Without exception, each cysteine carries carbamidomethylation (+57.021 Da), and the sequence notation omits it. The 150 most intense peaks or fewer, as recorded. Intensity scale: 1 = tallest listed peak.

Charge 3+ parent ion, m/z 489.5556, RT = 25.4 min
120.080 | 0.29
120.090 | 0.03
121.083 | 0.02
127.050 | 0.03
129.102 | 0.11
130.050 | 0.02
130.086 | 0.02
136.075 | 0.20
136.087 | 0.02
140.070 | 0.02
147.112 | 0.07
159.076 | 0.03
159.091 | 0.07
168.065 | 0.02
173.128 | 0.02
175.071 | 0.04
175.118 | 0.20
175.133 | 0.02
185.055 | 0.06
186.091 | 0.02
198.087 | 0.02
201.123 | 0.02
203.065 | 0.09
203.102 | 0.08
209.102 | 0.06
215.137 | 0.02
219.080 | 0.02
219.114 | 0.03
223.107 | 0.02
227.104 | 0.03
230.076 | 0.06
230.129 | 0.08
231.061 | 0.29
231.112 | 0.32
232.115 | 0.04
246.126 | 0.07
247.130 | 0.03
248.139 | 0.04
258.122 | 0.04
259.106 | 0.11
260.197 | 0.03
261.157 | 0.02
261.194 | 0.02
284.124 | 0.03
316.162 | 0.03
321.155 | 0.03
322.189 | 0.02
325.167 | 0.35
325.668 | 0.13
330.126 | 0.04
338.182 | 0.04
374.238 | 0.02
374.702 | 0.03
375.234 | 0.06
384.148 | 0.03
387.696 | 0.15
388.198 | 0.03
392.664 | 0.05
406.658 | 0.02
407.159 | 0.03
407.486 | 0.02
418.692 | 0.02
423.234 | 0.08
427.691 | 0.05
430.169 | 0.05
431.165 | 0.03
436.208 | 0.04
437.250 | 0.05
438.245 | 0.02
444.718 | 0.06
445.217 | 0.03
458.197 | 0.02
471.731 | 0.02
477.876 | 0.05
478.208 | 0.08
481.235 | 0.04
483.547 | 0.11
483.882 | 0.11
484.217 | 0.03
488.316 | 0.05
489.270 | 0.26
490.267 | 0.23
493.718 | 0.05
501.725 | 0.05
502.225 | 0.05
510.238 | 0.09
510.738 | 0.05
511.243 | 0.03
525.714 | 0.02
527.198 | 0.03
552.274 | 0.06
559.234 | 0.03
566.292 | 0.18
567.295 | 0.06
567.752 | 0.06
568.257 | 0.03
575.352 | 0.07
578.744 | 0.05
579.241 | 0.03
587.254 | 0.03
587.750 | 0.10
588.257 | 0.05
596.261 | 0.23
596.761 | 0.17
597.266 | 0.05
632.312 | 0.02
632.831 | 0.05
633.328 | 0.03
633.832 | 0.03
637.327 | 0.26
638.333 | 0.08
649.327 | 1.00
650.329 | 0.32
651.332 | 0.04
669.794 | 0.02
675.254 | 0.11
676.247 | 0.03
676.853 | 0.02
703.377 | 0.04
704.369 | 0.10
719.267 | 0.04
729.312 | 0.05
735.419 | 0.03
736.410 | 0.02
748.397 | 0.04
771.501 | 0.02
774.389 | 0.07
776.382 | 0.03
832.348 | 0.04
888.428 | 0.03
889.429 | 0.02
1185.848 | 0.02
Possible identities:
1. QFGDMNHAEVYR - almost certain
Molecular formula: C63H91N19O20S
Monoisotopic mass: 1465.6408 Da
Mass error: +2.8 ppm
Explained intensity: 37%
Bond coverage: 11 of 11
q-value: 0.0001
Protein: Intron-binding protein aquarius (emb-4, Q9U1Q7)
Position in protein: 372-383
Observed mass: 1465.645 Da
Peak identities:
- 120.08: imm(F)
- 637.33: y5
- 596.26: y10 2+
- 136.08: imm(Y)
- 175.12: y1
- 566.29: y4
- 596.76: y10 2+ isotope
- 387.70: y6 2+
- 483.55: p-H2O 3+
- 675.25: b6-H2O
- 259.11: b2-NH3
- 483.88: p-H2O 3+ isotope
- 587.75: y10-NH3 2+
- 510.24: y8 2+
- 638.33: y5 isotope
- 774.39: y6
- 444.72: y7 2+
- 567.75: y9 2+
- 567.30: y4 isotope
- 430.17: b4-H2O
- 501.73: y8-NH3 2+
- 597.27: y10 2+ 2nd isotope
- 502.23: y8-NH3 2+ isotope
- 588.26: y10-NH3 2+ isotope
- 510.74: y8 2+ isotope
- 437.25: y3
- 258.12: b2-H2O
- 338.18: y2
- 436.21: y7-NH3 2+
- 248.14: a2
- 511.24: y8 2+ 2nd isotope
- 388.20: y6 2+ isotope
- 568.26: y9 2+ isotope
- 321.16: y2-NH3
- 559.23: y9-NH3 2+
- 587.25: y10-H2O 2+
- 888.43: y7
- 445.22: y7 2+ isotope
- 484.22: p-H2O 3+ 2nd isotope
- 406.66: b7-H2O 2+
- 669.79: y11 2+
- 889.43: y7 isotope
- 121.08: imm(F) isotope

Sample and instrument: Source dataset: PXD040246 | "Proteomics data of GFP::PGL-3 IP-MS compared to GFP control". The biological source of the sample is Caenorhabditis elegans. Sample conditions: material: embryos; treatment: heat stress (26 °C); extract: GFP-Trap immunoprecipitation. The protease used was trypsin. Which instrument and fragmentation? Orbitrap Exploris 480 and HCD.